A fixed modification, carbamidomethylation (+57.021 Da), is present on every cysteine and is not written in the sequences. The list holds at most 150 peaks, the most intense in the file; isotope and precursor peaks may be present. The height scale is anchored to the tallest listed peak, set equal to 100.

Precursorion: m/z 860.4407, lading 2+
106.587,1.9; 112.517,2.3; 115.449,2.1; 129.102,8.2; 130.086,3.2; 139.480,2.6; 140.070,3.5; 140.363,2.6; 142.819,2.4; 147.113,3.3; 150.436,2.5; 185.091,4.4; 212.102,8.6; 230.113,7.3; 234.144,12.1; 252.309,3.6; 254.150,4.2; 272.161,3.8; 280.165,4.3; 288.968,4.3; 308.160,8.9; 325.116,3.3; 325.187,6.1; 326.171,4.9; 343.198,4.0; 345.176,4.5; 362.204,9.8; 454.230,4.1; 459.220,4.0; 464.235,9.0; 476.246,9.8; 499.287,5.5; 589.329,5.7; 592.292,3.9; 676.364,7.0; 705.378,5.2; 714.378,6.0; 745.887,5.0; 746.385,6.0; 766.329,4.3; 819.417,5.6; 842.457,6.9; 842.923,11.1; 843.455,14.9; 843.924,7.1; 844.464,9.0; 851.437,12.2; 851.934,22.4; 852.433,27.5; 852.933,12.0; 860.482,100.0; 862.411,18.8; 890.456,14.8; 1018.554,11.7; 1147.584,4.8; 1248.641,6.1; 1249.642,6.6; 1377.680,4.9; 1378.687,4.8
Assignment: QTLETEKANLQTESK
Conf.: 0.99
Mods: none | Monoisotopic mass: 1718.8687 Da | Error: -1.1 ppm | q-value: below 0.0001 | Order taken from the database: Q1-T2, T12-E13
Assignments:
129.102,y1-H2O
130.086,y1-NH3
147.113,y1
212.102,b2-H2O
230.113,b2
234.144,y2
325.187,b3-H2O
326.171,b3-NH3
343.198,b3
345.176,y3-H2O
454.230,b4-H2O
464.235,y4
592.292,y5
705.378,y6
745.887,y13^2
746.385,y13^2 M+1
819.417,y7
851.437,precursor-H2O^2
851.934,precursor-NH3^2
852.433,precursor-NH3^2 M+1
852.933,precursor-NH3^2 M+2
890.456,y8
1018.554,y9
1147.584,y10
1248.641,y11
1249.642,y11 M+1
1377.680,y12
1378.687,y12 M+1

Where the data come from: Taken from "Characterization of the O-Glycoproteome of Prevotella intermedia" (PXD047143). Biological source: Prevotella intermedia ATCC 25611 = DSM 20706. Sample details: strain: ATCC 25611. Protein digestion was performed with trypsin. Acquisition instrument: Orbitrap Fusion Lumos.